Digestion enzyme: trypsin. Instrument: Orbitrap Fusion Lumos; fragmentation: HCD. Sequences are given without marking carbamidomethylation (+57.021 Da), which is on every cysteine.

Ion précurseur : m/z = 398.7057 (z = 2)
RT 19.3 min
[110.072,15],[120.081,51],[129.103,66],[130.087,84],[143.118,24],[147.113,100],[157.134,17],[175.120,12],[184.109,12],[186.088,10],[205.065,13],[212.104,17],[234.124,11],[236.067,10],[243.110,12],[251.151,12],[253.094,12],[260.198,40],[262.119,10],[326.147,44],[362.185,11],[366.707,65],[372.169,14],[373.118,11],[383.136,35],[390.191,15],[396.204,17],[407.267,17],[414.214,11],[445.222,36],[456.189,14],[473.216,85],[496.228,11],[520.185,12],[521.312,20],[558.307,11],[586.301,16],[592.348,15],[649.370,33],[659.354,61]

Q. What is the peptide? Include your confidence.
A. M(ox)GANFLK (0.99)

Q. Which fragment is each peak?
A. 120.08: Imm-F, 129.10: y1-H2O, 130.09: y1-NH3, 147.11: y1, 205.07: b2, 212.10: b3-CH4SO, 243.11: internal-GAN, 260.20: y2, 326.15: b4-CH4SO, 366.71: p-CH4SO++, 373.12: b4-NH3, 390.19: p-NH3++, 407.27: y3, 473.22: b5-CH4SO, 520.19: b5-NH3, 521.31: y4, 586.30: b6-CH4SO, 592.35: y5, 649.37: y6